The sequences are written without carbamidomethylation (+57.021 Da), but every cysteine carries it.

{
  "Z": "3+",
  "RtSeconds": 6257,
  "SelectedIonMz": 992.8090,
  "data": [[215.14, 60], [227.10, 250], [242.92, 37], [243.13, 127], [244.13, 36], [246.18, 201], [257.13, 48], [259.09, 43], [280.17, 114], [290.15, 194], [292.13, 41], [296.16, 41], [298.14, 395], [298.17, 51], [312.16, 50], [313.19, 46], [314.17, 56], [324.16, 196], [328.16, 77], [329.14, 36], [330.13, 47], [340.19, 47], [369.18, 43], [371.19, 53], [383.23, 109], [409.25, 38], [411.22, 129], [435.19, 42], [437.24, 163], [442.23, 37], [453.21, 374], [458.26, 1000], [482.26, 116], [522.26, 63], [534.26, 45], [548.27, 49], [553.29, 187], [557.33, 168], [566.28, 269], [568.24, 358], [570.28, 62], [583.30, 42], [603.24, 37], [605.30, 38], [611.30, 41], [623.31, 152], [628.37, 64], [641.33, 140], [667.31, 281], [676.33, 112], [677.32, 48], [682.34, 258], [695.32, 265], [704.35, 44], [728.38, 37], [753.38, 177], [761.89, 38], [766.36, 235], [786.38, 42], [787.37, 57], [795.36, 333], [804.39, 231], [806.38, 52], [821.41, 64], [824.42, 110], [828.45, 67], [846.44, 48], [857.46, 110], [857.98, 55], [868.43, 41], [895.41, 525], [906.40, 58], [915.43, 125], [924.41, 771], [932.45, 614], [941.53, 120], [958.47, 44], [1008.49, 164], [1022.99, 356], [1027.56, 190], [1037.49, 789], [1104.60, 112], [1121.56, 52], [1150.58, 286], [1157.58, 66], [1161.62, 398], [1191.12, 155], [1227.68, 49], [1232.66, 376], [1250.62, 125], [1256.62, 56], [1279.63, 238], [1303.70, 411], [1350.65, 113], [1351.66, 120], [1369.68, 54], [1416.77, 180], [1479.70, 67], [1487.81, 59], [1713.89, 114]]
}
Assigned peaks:
- a2, 215.14
- b2, 243.13
- y2, 290.15
- b3-H2O, 296.16
- internal LAQ, 313.19
- b3, 314.17
- internal PPE, 324.16
- internal AQQ, 328.16
- internal EEA, 330.13
- internal PEI, 340.19
- internal LEQ, 371.19
- internal PPEI, 437.24
- b4, 442.23
- y3, 453.21
- internal PPEIE, 566.28
- y4, 568.24
- b6-H2O, 623.31
- b6, 641.33
- y5, 667.31
- internal PPEIEE, 695.32
- b7-H2O, 786.38
- y6, 795.36
- b7, 804.39
- y7-H2O, 906.40
- b8-NH3, 915.43
- y7, 924.41
- b8, 932.45
- y17++, 1022.99
- y8, 1037.49
- y9, 1150.58
- y10, 1279.63
- y11, 1350.65
- b12-NH3, 1351.66
- y12, 1479.70
Match: ELAQQAYQPPEIEEAEILEQVDYDR, probability 99%
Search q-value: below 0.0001
Source protein: Periplasmic glucan biosynthesis protein, MdoG (Pden_4350, A1BA70)
Taxon: Paracoccus denitrificans
Precursor neutral mass: 2975.405 Da
Likely co-fragmented peptide: AAEPEALAAGYLAEAVPDVK/2 at m/z 993.02, with y2 246.18, b4 369.18, y4 458.26, y5 557.33, y6 628.37, b7 682.34, b8 753.38, b9 824.42, y8 828.45, y9 941.53, y10 1104.60, b12 1157.58, y11 1161.62, y12 1232.66, y13 1303.70, y14 1416.77, y15 1487.81

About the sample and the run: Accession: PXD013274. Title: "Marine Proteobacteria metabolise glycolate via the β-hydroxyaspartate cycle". Origin (species): Paracoccus denitrificans PD1222. Sample details: strain: PD1222; material: cells; time: mid-exponential phase; extract: SDS lysate, tryptic peptides (SP3). The proteins had been digested by trypsin. Instrument: Q Exactive.